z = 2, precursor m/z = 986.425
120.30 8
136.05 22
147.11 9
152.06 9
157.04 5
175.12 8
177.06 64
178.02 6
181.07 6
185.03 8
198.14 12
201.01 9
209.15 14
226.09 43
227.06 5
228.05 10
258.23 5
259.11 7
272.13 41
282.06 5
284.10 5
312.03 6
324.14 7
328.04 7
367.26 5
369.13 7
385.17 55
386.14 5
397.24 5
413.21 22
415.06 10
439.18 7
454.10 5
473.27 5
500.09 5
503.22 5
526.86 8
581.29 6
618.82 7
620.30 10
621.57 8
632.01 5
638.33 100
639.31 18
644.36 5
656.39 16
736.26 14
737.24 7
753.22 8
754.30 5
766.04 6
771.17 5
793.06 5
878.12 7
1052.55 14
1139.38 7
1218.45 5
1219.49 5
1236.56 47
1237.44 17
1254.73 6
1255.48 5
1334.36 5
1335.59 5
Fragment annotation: y1 +R (175.12); y2 +P (272.13); y6 (656.39); b2 +(-nh3)-QP (209.15); b4 +GF (413.21); b6 +PQ (638.33); y1-H2O (157.04); y10-H2O (1052.55); y11-H2O (1219.49); y12-H3PO4 (1236.56); y12-H3PO4²⁺ (618.82); b6-H2O (620.30); b12-H3PO4 (1218.45); a2 (181.07); a4 (385.17); b6 M+1 (639.31)
Peptide call: (-nh3)-QPGFPQPS(ph)PSDDPSLSPR 0.50; alternatively (-nh3)-QPGFPQPSPS(ph)DDPSLSPR 0.25; alternatively (-nh3)-QPGFPQPSPSDDPSLS(ph)PR 0.10
Species: Mus musculus

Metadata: Organism of origin: Mus musculus. Sample conditions: material: endothelial cells; extract: phosphopeptide enrichment, TiO2. Mass spectrometer: Orbitrap Fusion Lumos. Low-resolution MS/MS; allow 0.5 m/z on fragment masses.